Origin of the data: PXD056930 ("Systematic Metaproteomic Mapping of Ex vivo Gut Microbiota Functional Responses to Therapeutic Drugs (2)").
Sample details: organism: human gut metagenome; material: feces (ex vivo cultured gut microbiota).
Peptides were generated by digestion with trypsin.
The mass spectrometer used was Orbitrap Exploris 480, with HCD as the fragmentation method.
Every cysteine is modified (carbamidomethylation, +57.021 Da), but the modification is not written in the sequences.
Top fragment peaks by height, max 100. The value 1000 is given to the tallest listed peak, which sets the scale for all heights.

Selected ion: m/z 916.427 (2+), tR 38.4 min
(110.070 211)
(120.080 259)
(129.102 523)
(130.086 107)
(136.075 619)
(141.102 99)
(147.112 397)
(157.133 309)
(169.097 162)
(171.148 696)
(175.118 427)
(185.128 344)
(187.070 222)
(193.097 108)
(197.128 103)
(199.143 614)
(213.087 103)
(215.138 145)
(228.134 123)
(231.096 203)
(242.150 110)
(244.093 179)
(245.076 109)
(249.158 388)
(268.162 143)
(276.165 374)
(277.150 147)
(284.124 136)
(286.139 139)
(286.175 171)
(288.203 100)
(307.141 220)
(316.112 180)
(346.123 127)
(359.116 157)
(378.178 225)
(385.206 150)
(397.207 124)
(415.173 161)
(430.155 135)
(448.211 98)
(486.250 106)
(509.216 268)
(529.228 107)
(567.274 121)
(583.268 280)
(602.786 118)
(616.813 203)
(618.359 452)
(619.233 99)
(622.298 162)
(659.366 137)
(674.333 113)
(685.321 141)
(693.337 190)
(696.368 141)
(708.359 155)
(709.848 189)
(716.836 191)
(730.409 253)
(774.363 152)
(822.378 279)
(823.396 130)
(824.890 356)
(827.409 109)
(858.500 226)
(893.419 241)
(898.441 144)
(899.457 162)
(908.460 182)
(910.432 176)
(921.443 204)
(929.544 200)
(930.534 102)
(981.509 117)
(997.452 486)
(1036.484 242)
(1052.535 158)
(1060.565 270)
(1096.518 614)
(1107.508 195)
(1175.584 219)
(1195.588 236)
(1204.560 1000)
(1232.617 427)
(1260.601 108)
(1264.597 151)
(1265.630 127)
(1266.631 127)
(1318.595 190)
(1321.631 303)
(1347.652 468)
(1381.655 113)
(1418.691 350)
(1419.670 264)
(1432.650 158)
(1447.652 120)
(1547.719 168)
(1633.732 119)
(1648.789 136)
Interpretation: GYTEDAVVSSDFLGDTR
Posterior probability: 99%
Modifications: none | Molecular formula: C78H118N20O31 | Theoretical neutral mass: 1830.8272 Da | Backbone bonds with an ion: 11 of 16 | Neutral mass: 1830.839 Da
Peaks accounted for: 175.118 [y1+ +R] | 276.165 [y2+ +T] | 448.211 [y4+ +GD] | 708.359 [y6+ +FL] | 823.396 [y7+ +D] | 910.432 [y8+ +S] | 997.452 [y9+ +S] | 1096.518 [y10+ +V] | 1195.588 [y11+ +V] | 1266.631 [y12+ +A] | 1381.655 [y13+ +D] | 619.233 [b6-H2O+] | 193.097 [a2+] | 120.080 [F immonium] | 136.075 [Y immonium]